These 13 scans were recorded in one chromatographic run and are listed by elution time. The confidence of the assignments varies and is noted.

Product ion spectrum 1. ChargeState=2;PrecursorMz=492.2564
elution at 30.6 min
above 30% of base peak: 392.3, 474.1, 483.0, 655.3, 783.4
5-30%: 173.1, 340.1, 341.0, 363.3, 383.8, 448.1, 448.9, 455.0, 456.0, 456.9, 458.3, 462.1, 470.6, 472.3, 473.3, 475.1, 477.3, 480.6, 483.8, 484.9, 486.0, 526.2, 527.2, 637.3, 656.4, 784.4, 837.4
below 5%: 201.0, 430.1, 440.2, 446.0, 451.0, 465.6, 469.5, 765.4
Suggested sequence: SLKEYSEK (0.98)
PTMs: none
Source protein: Chaperone protein DnaK (dnaK, P0C922)
Ion assignments: 173.1 (a2), 201.0 (b2), 363.3 (y3), 392.3 (y6++), 448.9 (y7++), 458.3 (b4), 483.0 (precursor-H2O++), 526.2 (y4), 527.2 (y4 isotope), 637.3 (y5-H2O), 655.3 (y5), 656.4 (y5 isotope), 765.4 (y6-H2O), 783.4 (y6), 784.4 (y6 isotope), 837.4 (b7)

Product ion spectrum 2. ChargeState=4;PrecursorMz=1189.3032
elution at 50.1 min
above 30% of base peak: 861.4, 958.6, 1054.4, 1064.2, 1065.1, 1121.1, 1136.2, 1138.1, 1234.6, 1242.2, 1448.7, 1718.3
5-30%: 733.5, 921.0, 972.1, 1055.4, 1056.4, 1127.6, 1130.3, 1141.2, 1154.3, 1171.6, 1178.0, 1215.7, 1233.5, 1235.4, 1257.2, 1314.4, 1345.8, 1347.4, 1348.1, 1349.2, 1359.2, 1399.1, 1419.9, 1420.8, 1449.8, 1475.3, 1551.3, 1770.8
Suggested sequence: none found

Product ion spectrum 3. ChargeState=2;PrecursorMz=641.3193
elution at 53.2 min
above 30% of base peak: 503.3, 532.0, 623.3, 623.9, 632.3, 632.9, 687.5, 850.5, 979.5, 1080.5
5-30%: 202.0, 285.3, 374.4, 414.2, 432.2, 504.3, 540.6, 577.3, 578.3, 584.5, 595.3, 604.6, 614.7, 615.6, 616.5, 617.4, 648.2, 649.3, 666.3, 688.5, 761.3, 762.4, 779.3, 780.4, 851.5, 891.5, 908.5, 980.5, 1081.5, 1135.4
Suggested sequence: NSTEYAIENLK (0.99)
PTMs: none
Ion assignments: 202.0 (b2), 285.3 (b3-H2O), 374.4 (y3), 414.2 (b4-H2O), 432.2 (b4), 503.3 (y4), 504.3 (y4 isotope), 532.0 (y9-H2O++), 577.3 (b5-H2O), 578.3 (b5-NH3), 584.5 (y10++), 595.3 (b5), 616.5 (y5), 617.4 (y5 isotope), 632.3 (precursor-H2O++), 648.2 (b6-H2O), 649.3 (b6-NH3), 666.3 (b6), 687.5 (y6), 688.5 (y6 isotope), 761.3 (b7-H2O), 762.4 (b7-NH3), 779.3 (b7), 780.4 (b7 isotope), 850.5 (y7), 851.5 (y7 isotope), 891.5 (b8-NH3), 908.5 (b8), 979.5 (y8), 980.5 (y8 isotope), 1080.5 (y9), 1081.5 (y9 isotope), 1135.4 (b10)

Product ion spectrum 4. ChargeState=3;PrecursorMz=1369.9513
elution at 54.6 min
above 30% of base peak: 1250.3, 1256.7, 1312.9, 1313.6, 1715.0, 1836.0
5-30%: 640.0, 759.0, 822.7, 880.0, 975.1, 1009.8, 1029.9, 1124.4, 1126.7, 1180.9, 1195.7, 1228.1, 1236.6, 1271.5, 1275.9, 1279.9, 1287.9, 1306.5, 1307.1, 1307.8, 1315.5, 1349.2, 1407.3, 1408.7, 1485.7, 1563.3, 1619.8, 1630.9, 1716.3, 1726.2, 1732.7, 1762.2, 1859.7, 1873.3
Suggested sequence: not identified

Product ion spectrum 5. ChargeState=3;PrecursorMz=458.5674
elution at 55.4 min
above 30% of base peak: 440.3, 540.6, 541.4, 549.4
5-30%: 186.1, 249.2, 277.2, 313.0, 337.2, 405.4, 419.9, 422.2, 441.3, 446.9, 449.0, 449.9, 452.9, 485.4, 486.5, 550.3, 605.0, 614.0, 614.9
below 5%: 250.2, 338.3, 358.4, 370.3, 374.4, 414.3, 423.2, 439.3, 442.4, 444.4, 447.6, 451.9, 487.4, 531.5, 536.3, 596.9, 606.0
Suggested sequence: FEQMVDHLVQK (0.99)
PTMs: none
Source protein: Chaperone protein DnaK (dnaK, P0C922)
Ion assignments: 249.2 (a2), 277.2 (b2), 370.3 (y6++), 374.4 (y3), 419.9 (y7++), 444.4 (b7++), 452.9 (precursor-H2O+++), 485.4 (y8++), 536.3 (b4), 549.4 (y9++), 605.0 (y10-H2O++), 614.0 (y10++)

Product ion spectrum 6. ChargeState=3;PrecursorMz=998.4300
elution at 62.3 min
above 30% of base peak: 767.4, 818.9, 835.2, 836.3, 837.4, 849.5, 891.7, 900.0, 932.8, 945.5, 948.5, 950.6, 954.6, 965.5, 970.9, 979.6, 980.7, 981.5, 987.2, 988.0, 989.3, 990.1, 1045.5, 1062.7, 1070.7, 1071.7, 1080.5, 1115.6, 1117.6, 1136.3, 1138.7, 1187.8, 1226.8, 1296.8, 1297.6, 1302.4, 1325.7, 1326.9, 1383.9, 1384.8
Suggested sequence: NLDNSSSLEHEVGAEDPYSIANC(cam)DNSR (0.55)
Ion assignments: 835.2 (y15++), 836.3 (y7), 837.4 (y7 isotope), 849.5 (b16++), 979.6 (b18++), 1138.7 (y20++), 1226.8 (b11), 1296.8 (y11), 1325.7 (b12), 1383.9 (y25++)

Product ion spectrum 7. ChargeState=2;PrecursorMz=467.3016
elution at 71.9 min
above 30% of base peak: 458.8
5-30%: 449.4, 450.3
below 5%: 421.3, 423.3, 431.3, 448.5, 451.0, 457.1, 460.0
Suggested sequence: unassigned

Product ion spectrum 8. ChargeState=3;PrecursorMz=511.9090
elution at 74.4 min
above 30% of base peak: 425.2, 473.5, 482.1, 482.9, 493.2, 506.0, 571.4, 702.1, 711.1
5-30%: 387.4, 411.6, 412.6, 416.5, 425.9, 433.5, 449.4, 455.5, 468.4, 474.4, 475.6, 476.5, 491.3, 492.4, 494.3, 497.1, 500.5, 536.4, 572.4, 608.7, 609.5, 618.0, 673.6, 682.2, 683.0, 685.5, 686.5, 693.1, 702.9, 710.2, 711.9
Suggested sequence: no peptide assigned

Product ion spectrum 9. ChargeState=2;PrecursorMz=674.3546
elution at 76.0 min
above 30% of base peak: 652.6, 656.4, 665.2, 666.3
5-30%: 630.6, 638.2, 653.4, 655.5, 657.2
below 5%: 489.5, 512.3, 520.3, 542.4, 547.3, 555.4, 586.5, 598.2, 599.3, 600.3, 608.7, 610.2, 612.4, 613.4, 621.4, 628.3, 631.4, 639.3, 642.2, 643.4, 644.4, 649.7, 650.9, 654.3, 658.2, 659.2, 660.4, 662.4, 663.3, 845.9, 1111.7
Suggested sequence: no peptide assigned

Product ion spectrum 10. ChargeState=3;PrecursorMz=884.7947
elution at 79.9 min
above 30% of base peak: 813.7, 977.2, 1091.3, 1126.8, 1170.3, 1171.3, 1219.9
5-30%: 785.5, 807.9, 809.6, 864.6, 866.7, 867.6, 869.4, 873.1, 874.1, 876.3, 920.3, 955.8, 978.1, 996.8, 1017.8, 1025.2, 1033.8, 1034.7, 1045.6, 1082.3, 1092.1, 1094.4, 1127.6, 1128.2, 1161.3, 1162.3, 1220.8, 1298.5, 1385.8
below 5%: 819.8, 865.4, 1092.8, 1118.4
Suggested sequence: LTVSADLNTVTLEAFDASNQKISSK (0.90)
PTMs: none
Source protein: Outer surface protein B (ospB, P17739)
Ion assignments: 813.7 (y23+++), 869.4 (y16++), 920.3 (y17++), 977.2 (y18++), 1033.8 (y19++), 1091.3 (y20++), 1126.8 (y21++), 1161.3 (y22-H2O++), 1170.3 (y22++), 1219.9 (y23++)

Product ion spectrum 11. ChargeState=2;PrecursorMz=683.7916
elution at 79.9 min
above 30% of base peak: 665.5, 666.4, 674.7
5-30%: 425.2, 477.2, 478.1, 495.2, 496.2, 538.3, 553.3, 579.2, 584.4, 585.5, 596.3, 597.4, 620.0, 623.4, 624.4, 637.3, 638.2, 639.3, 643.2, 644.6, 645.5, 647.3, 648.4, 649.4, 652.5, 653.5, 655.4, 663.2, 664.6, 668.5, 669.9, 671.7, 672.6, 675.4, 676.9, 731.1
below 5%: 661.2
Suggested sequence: unassigned

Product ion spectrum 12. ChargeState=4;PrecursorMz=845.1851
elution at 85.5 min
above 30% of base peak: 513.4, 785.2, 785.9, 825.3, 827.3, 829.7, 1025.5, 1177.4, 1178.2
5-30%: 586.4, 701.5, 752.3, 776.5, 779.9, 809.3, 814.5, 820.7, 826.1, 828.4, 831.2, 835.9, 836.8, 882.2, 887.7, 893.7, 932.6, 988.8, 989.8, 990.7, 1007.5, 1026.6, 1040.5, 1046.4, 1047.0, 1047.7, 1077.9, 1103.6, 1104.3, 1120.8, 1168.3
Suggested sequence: FKEAVGQGDKDFDLVITDINM(ox)PNLDGIGVIK (0.90)
PTMs: oxidation on M21
Source protein: Uncharacterized protein BB0570 (BB0570, Q0MYS3)
Ion assignments: 513.4 (y10++), 586.4 (y6), 701.5 (y7), 785.2 (b21+++), 814.5 (y8), 825.3 (b15++), 882.2 (b16++), 932.6 (b9 or b17++), 1007.5 (b28+++ or y10-H2O), 1025.5 (y10), 1026.6 (y10 isotope), 1040.5 (b29+++), 1047.0 (b19++), 1077.9 (y30+++ or b30+++), 1103.6 (b20++), 1168.3 (b21-H2O++), 1177.4 (b21++)

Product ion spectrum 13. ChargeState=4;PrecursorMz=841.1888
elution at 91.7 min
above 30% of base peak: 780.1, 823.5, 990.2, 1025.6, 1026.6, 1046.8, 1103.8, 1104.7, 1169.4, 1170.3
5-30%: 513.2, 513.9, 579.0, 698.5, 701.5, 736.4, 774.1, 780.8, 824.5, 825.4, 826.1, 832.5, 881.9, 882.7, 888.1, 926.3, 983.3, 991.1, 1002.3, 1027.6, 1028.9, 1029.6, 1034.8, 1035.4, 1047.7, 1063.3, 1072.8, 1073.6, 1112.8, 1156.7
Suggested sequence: FKEAVGQGDKDFDLVITDINMPNLDGIGVIK (0.90)
PTMs: none
Source protein: Uncharacterized protein BB0570 (BB0570, Q0MYS3)
Ion assignments: 579.0 (y11++), 701.5 (y7), 736.4 (b20+++), 780.1 (b21+++), 881.9 (b16++), 888.1 (b24+++), 926.3 (b25+++), 990.2 (b18++), 1025.6 (y10), 1026.6 (y10 isotope), 1046.8 (b19++), 1103.8 (b20++), 1156.7 (y11), 1169.4 (b21++)

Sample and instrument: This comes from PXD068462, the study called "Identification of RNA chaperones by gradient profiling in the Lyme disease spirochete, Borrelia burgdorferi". In terms of species, the sample is from Borreliella burgdorferi. The sample: run type: fraction series; strain: B31-5A4; material: cell lysate; medium: BSK-II medium; extract: glycerol gradient 10-40% fraction; fraction: fraction 2. The digestion used trypsin. The mass spectrometer used was LTQ Orbitrap Velos, with CID as the fragmentation method. Fragment m/z values are accurate only to about 0.5.